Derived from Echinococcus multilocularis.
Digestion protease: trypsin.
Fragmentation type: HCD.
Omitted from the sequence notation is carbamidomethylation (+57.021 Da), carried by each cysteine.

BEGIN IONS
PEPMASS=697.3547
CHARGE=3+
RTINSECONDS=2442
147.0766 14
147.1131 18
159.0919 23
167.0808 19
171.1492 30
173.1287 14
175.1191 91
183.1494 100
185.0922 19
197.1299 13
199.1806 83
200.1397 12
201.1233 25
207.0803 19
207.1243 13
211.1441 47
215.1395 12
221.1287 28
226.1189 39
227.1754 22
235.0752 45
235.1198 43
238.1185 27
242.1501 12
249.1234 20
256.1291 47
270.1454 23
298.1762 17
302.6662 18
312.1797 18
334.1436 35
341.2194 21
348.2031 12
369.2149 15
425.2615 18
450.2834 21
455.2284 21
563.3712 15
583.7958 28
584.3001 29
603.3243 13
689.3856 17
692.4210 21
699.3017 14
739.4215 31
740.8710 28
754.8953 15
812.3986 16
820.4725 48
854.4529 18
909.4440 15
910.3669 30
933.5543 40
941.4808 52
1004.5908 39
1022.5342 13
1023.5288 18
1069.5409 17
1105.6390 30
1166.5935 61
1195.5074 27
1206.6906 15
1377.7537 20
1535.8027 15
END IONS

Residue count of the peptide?
The peptide is 18 residues long.

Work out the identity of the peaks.
175.1191 -> y1 +R, 450.2834 -> y3 +FK, 563.3712 -> y4 +I, 820.4725 -> y6 +QE, 933.5543 -> y7 +I, 1004.5908 -> y8 +A, 1105.6390 -> y9 +T, 1206.6906 -> y10 +T, 1377.7537 -> y12 +GN, 689.3856 -> y12++, 754.8953 -> y13++ +M, 235.0752 -> b2 +M[Oxidation]S, 334.1436 -> b3 +V, 270.1454 -> b3-CH4SO, 207.0803 -> a2

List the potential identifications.
M[Oxidation]SVTFMGNTTAIQEIFKR - 99%

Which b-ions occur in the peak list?
b2 and b3.